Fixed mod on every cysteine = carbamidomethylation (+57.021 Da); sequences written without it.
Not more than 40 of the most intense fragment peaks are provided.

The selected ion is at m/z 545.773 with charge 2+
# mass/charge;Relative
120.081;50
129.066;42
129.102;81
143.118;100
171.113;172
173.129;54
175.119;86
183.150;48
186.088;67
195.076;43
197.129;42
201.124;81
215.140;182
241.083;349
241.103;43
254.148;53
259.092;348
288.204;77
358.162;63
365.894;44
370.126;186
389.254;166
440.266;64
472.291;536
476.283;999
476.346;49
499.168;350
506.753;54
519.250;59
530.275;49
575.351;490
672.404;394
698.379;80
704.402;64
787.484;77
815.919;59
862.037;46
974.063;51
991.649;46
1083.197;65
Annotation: 175.119 (y1), 197.129 (internal TL-H2O), 215.140 (internal TL), 241.083 (b2-NH3), 259.092 (internal EE), 288.204 (y2), 358.162 (internal EEV), 370.126 (b3-NH3), 389.254 (y3), 476.283 (y4), 499.168 (b4-NH3), 575.351 (y5), 704.402 (y6)
Likeliest peptide: QEEEVSTLR
Match confidence: 99%
Chemical formula: C44H75N13O19 | Share of listed intensity explained: 58% | Observed mass: 1089.531 Da | Stretches of unproven order: Q1-E3

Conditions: Origin (species): Homo sapiens. The proteins underwent trypsin digestion. Peptides were fragmented with HCD.